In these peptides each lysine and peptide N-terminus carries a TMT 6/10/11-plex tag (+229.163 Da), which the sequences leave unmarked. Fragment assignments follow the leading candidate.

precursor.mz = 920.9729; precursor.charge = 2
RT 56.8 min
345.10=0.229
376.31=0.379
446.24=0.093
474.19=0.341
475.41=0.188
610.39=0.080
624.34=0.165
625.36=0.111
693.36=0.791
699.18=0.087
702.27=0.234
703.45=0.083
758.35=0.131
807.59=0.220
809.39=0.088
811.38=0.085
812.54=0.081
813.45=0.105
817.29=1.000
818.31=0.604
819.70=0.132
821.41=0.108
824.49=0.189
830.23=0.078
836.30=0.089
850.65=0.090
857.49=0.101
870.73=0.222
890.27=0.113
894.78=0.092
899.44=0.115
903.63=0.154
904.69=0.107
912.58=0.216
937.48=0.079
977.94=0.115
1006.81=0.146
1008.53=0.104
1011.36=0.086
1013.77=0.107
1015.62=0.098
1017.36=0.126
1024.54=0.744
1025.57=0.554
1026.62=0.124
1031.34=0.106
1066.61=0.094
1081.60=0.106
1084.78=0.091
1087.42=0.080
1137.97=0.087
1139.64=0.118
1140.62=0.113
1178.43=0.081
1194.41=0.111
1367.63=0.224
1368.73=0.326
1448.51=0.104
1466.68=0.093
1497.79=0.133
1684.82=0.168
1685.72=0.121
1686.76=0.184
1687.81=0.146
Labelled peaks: b1 345.10 | y1 376.31 | a2 446.24 | b2 474.19 | y3 624.34 | b4 702.27 | b4 M+1 703.45 | b5 817.29 | b5 M+1 818.31 | y5 824.49 | b7 1017.36 | y7 1024.54 | y7 M+1 1025.57 | b8-17 1087.42 | y8 1139.64 | y10 1367.63
What it could be:
1. DEPMDAESITFK | 99%
Calculated mass: 1839.9330 Da
Mass error: -1.0 ppm
Intensity explained: 44%
Cleavages seen: 7 of 11
Source protein: E3 ubiquitin-protein ligase RBBP6 (RBBP6, Q7Z6E9)
Residues: 988-999
Protein's organism: Homo sapiens
Measured neutral mass: 1839.931 Da
Stretches of unproven order: P3-M4, A6-E7, S8-I9, T10-F11

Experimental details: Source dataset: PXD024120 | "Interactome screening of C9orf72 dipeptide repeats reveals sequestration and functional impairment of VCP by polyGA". Species: Homo sapiens. Recorded for this sample: strain: HEK293T; material: cells; extract: streptavidin pull-down of biotinylated proteins; mixed conditions: BioID2 alone, BioID2-polyGP, -polyGA, -polyPA, -polyGR, -polyPR, pools. Digestion: trypsin. Mass spectrometer: Orbitrap Fusion Lumos. Fragmentation method: CID. Fragment m/z values are accurate only to about 0.5.